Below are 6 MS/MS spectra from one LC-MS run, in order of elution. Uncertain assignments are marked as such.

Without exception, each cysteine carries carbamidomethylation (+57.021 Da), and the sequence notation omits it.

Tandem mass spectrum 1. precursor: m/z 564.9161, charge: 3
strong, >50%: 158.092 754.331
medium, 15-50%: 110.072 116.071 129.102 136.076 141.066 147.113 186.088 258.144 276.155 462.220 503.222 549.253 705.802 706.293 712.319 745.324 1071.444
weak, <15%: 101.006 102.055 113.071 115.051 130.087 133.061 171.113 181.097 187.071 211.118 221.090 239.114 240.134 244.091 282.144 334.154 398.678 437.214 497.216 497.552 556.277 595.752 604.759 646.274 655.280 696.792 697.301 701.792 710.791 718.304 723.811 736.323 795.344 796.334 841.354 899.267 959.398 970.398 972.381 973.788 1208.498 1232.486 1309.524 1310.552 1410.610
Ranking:
#1 NAPTTHTEEYSGEEK | firm
Backbone bonds with an ion: 12 of 14; Species: Homo sapiens; Residues the ladder does not order: N1-A2, G12-E13
Assignments:
102.055	imm. E
110.072	imm. H
129.102	y1-H2O
130.087	y1-NH3
136.076	imm. Y
147.113	y1
158.092	a2
186.088	b2
187.071	internal GE
211.118	internal TH-CO
239.114	internal TH
258.144	y2-H2O
276.155	y2
437.214	internal PTTH
462.220	y4
503.222	y13+++
549.253	y5
595.752	y10-H2O++
604.759	y10++
646.274	y11-H2O++
655.280	y11++
696.792	y12-H2O++
697.301	y12-NH3++
705.802	y12++
712.319	y6
745.324	y13-H2O++
754.331	y13++
841.354	y7
970.398	y8
1071.444	y9
1208.498	y10
1410.610	y12

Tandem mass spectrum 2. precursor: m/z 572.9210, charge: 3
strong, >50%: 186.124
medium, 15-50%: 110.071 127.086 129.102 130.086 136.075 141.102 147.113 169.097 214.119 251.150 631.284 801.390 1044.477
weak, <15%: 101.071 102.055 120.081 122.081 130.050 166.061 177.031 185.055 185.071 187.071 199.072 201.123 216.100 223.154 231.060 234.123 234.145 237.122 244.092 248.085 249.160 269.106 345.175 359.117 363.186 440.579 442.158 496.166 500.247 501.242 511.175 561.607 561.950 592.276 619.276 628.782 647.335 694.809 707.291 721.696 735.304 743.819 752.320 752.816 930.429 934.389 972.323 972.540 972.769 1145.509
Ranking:
#1 NVN[Deamidated]DQTNEGIMHESK | good
#2 NVNDQ[Deamidated]TNEGIMHESK | speculative
The peaks do not settle the modification site.
Backbone bonds with an ion: 10 of 14; Species: Homo sapiens; Residues the ladder does not order: N1-V2, D4-T6, G9-I10
Assignments (top candidate):
101.071	imm. Q
102.055	imm. E
110.071	imm. H
129.102	y1-H2O
130.086	y1-NH3
147.113	y1
186.124	a2
187.071	internal EG
214.119	b2
231.060	internal N[Deamidated]D
234.145	y2
244.092	internal DQ
269.106	internal MH
345.175	y3-H2O
359.117	internal N[Deamidated]DQ
363.186	y3
500.247	y4
628.782	y11-NH3++
631.284	y5
694.809	y12++
752.320	y13++
801.390	y7
930.429	y8
1044.477	y9

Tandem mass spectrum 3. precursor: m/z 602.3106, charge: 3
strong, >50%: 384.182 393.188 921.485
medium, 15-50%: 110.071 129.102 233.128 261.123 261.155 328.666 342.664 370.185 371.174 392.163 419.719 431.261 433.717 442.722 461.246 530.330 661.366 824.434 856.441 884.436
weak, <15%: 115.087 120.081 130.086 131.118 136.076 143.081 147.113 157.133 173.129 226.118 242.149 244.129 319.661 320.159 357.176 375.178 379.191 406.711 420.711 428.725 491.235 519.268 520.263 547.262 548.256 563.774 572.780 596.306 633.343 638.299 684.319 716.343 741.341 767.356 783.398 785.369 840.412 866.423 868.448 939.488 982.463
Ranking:
#1 ERNFHTVPYMVGINK | firm
Backbone bonds with an ion: 11 of 14; Species: Homo sapiens; Residues the ladder does not order: E1-F4
Assignments:
110.071	imm. H
120.081	imm. F
129.102	y1-H2O
130.086	y1-NH3
136.076	imm. Y
147.113	y1
233.128	internal PY-CO
244.129	y2-NH3
261.123	internal PY
261.155	y2
342.664	b5++
384.182	b6-H2O++
392.163	internal PYM
393.188	b6++
431.261	y4
433.717	b7-H2O++
442.722	b7++
461.246	y8++
491.235	internal VPYM
519.268	a4
530.330	y5
547.262	b4
548.256	internal PYMVG
563.774	b9-H2O++
572.780	b9++
596.306	p-H2O+++
638.299	b10++
661.366	y6
684.319	b5
716.343	b12++
767.356	b6-H2O
785.369	b6
824.434	y7
856.441	a7
866.423	b7-H2O
884.436	b7
921.485	y8

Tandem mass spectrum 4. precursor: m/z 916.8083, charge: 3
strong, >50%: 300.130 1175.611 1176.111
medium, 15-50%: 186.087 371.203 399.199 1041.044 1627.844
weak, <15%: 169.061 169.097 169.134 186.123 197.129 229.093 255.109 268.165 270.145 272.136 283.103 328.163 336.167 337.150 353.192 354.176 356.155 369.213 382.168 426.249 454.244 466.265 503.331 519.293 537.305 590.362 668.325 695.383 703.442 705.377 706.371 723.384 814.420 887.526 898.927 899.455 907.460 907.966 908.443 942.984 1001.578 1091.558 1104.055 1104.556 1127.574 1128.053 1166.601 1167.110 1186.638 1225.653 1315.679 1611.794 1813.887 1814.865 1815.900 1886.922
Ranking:
#1 ANNVPATPVAWPSQEGQNPSLSSIRK | firm
Backbone bonds with an ion: 15 of 25; Species: Homo sapiens; Residues the ladder does not order: A1-N2, P5-A6, P8-V9, P12-Q14, G16-Q17, P19-S20, S23-K26
Assignments:
169.061	b2-NH3
169.097	internal PA
169.134	internal VP-CO
186.087	b2
197.129	internal VP
229.093	internal NN
268.165	internal VPA
270.145	internal PAT
272.136	a3
283.103	b3-NH3
300.130	b3
328.163	internal NNV
369.213	internal VPAT
371.203	a4
382.168	b4-NH3
399.199	b4
454.244	internal PVAW
466.265	internal PATPV
503.331	y4
537.305	internal PATPVA
590.362	y5
668.325	b7
703.442	y6
814.420	y15++
887.526	y8
907.460	y16++
907.966	y16++ isotope
942.984	y17++
1001.578	y9
1041.044	y19++
1091.558	y20++
1104.556	b11-NH3
1166.601	y22-H2O++
1167.110	y22-NH3++
1175.611	y22++
1176.111	y22++ isotope
1186.638	y11
1315.679	y12
1627.844	y15
1813.887	y16

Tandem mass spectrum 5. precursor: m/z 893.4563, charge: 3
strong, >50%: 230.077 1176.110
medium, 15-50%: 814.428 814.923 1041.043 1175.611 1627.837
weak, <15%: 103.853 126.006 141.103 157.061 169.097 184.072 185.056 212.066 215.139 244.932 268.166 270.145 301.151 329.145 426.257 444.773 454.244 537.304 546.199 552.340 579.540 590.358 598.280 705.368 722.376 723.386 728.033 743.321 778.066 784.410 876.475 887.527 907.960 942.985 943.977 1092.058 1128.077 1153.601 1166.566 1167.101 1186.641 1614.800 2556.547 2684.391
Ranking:
#1 NN[Deamidated]VPATPVAWPSQEGQNPSLSSIRK | tentative
#2 N[Deamidated]NVPATPVAWPSQEGQNPSLSSIRK | tentative
The peaks do not settle the modification site.
Species: Homo sapiens
Assignments (top candidate):
141.103	internal PA-CO
169.097	internal PA
212.066	b2-H2O
230.077	b2
268.166	internal VPA
270.145	internal PAT
301.151	a3
329.145	b3
454.244	internal PVAW
537.304	internal PATPVA
590.358	y5
598.280	b6
722.376	y13++
814.428	y15++
814.923	y15++ isotope
887.527	y8
942.985	y17++
1041.043	y19++
1167.101	y22-NH3++
1175.611	y22++
1176.110	y22++ isotope
1186.641	y11
1627.837	y15

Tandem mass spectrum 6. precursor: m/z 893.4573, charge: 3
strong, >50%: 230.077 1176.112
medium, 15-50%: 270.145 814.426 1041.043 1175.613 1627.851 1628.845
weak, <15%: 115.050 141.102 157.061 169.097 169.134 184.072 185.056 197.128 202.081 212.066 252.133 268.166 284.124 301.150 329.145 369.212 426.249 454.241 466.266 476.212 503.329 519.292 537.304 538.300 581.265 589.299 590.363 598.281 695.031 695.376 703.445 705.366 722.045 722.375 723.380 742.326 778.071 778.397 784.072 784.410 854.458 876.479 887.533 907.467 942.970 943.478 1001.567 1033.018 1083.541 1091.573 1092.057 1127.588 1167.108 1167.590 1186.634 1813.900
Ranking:
#1 NN[Deamidated]VPATPVAWPSQEGQNPSLSSIRK | fair
#2 N[Deamidated]NVPATPVAWPSQEGQNPSLSSIRK | speculative
The peaks do not settle the modification site.
Species: Homo sapiens
Assignments (top candidate):
141.102	internal PA-CO
169.097	internal PA
169.134	internal VP-CO
197.128	internal VP
202.081	a2
212.066	b2-H2O
230.077	b2
252.133	internal PAT-H2O
268.166	internal VPA
270.145	internal PAT
301.150	a3
329.145	b3
369.212	internal VPAT
454.241	internal PVAW
466.266	internal PATPV
503.329	y4
537.304	internal PATPVA
581.265	b6-NH3
590.363	y5
598.281	b6
703.445	y6
722.375	y13++
784.072	y22+++
784.410	y22+++ isotope
814.426	y15++
887.533	y8
907.467	y16++
942.970	y17++
943.478	y17++ isotope
1001.567	y9
1041.043	y19++
1091.573	y20++
1167.108	y22-NH3++
1175.613	y22++
1176.112	y22++ isotope
1186.634	y11
1627.851	y15
1628.845	y15 isotope
1813.900	y16

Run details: The sample was prepared from Homo sapiens. Experimental condition: method: Q Exactive, LC-MS/MS. Tandem mass spectra were obtained by HCD.